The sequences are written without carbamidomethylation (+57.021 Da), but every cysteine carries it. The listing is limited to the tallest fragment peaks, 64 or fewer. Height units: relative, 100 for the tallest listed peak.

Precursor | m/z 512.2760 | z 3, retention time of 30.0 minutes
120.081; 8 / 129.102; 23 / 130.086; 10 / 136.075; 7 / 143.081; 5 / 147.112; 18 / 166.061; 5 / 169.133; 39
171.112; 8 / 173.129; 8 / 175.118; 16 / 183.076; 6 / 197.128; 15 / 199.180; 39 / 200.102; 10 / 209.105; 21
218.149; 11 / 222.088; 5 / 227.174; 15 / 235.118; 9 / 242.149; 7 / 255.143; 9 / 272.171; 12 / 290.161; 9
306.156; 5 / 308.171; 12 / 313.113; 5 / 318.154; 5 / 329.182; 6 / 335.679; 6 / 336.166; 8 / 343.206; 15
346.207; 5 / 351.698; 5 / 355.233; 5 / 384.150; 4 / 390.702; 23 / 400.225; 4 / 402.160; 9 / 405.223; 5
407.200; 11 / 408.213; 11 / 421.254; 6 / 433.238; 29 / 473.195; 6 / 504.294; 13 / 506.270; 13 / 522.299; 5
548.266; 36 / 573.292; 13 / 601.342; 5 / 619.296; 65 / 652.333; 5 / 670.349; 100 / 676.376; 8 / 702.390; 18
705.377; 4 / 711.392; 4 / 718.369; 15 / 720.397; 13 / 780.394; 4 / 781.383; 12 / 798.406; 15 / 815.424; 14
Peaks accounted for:
y1-H2O: 129.102
y1-NH3: 130.086
y1: 147.112
a2: 171.112
y2: 218.149
PHA internal: 306.156
a3: 308.171
b3-H2O: 318.154
y3-NH3: 329.182
b3: 336.166
y3: 346.207
b7-H2O(2+): 351.698
b8-H2O(2+): 400.225
AN(+0.98)SQ internal: 402.160
PHAV internal: 405.223
b4: 407.200
y8(2+): 408.213
HAVL internal: 421.254
y4: 433.238
b5: 506.270
y5: 548.266
b6-H2O: 601.342
y6: 619.296
b7-H2O: 702.390
y7: 718.369
b7: 720.397
y8-NH3: 798.406
y8: 815.424
Peptide call: TPHAVLTPVAN(+0.98)SQAK 0.99
Elemental formula: C67H111N19O22
Error: -5.8 ppm
Protein match: Nuclear pore complex protein Nup214 (Nup214, Q80U93)
Location: 1156-1170
Residues whose order the peaks leave open: T1-H3, L6-T7

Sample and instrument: The biological material was derived from Mus musculus. Experimental condition: material: male germ cells; fraction: fraction 2. Cleavage enzyme: trypsin. Precursors were fragmented using HCD; instrument: Q Exactive HF.